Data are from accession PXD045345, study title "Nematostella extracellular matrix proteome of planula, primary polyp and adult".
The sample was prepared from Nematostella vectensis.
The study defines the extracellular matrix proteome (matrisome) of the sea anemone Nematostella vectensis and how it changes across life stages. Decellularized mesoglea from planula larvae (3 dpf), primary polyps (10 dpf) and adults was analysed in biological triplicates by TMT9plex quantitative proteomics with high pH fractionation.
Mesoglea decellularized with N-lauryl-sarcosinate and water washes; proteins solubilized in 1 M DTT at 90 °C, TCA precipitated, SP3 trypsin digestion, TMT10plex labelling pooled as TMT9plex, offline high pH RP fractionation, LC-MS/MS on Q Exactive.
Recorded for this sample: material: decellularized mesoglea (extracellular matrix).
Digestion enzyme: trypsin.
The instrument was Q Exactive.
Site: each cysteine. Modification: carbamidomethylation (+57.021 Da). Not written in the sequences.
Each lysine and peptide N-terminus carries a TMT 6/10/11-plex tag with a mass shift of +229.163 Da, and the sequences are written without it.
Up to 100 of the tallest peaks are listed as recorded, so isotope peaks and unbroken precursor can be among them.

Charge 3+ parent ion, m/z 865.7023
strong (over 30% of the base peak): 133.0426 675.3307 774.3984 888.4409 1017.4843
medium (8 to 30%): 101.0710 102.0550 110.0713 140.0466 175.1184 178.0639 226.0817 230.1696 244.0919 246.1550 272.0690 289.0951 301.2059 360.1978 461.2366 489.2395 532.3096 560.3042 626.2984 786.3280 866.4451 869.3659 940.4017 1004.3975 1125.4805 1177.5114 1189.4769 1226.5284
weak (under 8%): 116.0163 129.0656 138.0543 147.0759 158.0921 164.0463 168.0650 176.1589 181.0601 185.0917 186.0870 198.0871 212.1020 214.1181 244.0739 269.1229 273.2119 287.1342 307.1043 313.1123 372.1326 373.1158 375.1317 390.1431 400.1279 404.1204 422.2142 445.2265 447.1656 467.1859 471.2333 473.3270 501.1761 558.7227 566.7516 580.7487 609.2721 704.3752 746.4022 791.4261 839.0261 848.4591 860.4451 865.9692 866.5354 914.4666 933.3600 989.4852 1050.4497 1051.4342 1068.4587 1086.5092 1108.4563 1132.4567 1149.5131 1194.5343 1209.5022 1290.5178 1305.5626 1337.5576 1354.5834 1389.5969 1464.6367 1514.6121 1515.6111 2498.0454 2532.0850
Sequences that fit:
#1 ACVDVNECQTGQAM(+15.99)CHENAR (0.99)
Modifications: oxidation on M14
Chemical formula: C97[13C]4H164N33[15N]O38S4
Monoisotopic mass: 2594.0933 Da
Precursor error: -3.2 ppm
Explained intensity: 81%
Bonds covered: 19 of 19
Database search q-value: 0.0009
Protein: EGF-like domain-containing protein (NEMVEDRAFT_v1g22881, A7SBY9)
Organism: Nematostella vectensis
Neutral mass: 2594.085 Da
Assigned peaks:
101.07 imm(Q)
102.06 imm(E)
110.07 imm(H)
133.04 imm(C(cam))
158.09 y1-NH3
175.12 y1
186.09 int(GQ)
214.12 int(VN)
226.08 int(NE-H2O)
230.17 intact tag
244.09 int(NE)
246.16 y2
269.12 int(QTG-H2O)
273.21 a1
287.13 int(QTG)
289.10 int(CQ)
301.21 b1
360.20 y3
372.13 int(CQT-H2O)
375.13 int(CVD)
390.14 int(CQT)
404.12 int(NEC)
447.17 int(CQTG)
461.24 b2
467.19 y7(2+)
471.23 y4-H2O
489.24 y4
532.31 a3
560.30 b3
609.27 y5-NH3
626.30 y5
675.33 b4
746.40 a5
774.40 b5
786.33 y6
860.45 a6
869.37 y7-CH4SO
888.44 b6
933.36 y7
940.40 y8-CH4SO
989.49 a7
1004.40 y8
1017.48 b7
1068.46 y9-CH4SO
1125.48 y10-CH4SO
1132.46 y9
1149.51 a8
1177.51 b8
1189.48 y10
1226.53 y11-CH4SO
1290.52 y11
1305.56 b9
1354.58 y12-CH4SO
1389.60 b10-NH3
1514.61 y13-CH4SO